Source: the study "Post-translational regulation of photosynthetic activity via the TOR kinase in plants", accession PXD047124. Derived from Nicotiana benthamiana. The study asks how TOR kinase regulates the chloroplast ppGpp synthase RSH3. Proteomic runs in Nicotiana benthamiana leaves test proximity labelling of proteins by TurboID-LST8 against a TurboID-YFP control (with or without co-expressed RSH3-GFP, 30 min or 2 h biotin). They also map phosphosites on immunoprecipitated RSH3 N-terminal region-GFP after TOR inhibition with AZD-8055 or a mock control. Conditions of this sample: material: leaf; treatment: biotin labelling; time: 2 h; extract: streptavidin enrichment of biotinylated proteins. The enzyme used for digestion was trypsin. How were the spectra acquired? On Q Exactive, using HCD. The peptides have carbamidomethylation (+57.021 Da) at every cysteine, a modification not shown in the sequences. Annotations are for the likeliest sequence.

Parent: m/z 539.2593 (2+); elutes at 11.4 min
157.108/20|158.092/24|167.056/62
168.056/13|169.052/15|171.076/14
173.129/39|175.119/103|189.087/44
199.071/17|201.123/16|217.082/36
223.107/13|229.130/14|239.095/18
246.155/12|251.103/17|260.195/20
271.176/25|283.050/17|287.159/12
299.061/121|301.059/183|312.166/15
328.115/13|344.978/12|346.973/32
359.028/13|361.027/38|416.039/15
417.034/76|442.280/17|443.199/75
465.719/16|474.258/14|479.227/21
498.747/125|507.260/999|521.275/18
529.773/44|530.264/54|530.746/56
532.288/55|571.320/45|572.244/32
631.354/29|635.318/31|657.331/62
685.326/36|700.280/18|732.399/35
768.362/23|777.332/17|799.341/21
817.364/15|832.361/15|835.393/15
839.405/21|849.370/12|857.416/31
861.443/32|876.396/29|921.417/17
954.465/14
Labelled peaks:
* 157.108 = y1-H2O
* 158.092 = y1-NH3
* 175.119 = y1
* 229.130 = y2-NH3
* 246.155 = y2
* 442.280 = y4-CH4SO
* 443.199 = b4
* 507.260 = p-CH4SO^2
* 530.746 = p-NH3^2
* 571.320 = y5-CH4SO
* 572.244 = b5
* 635.318 = y5
* 657.331 = a6
* 685.326 = b6
* 768.362 = b7-CH4SO
* 832.361 = b7
* 839.405 = b8-CH4SO
* 857.416 = y8-CH4SO
* 921.417 = y8
Assignment: RGNDEIM(+15.99)AR
Certainty: very high
Other possibilities: none in contention
Chemical formula: C41H72N16O16S
Monoisotopic mass: 1076.5033 Da
Precursor error: +0.7 ppm
Backbone bonds with an ion: 6 of 8
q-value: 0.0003
Residues whose order the peaks leave open: G2-D4